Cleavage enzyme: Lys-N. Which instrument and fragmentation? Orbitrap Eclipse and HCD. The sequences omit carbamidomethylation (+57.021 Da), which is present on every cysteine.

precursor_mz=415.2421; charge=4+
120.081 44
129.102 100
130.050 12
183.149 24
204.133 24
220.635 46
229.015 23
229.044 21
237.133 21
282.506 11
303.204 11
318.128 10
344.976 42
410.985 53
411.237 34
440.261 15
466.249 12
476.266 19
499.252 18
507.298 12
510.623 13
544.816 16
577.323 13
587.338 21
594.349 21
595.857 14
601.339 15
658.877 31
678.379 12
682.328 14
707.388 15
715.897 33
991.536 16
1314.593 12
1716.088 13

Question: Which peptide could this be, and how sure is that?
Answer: KVNEVERLIHHVKG, probability 99%

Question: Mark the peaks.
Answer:
- y2, 204.133
- y3, 303.204
- y4, 440.261
- y4 2+, 220.635
- y5, 577.323
- y9 2+, 544.816
- y10 2+, 594.349
- y11 2+, 658.877
- y12 2+, 715.897
- y13 3+, 510.623
- b11 2+, 678.379
- y12-NH3 2+, 707.388
- b6-NH3, 682.328
- b8-NH3 2+, 476.266
- b10-NH3 2+, 601.339
- prec-NH3 4+, 410.985
- internal-HV, 237.133
- prec-NH3 4+ isotope, 411.237

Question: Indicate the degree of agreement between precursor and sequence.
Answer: The calculated m/z equals 415.2429; accordingly, the error equals -1.9 ppm.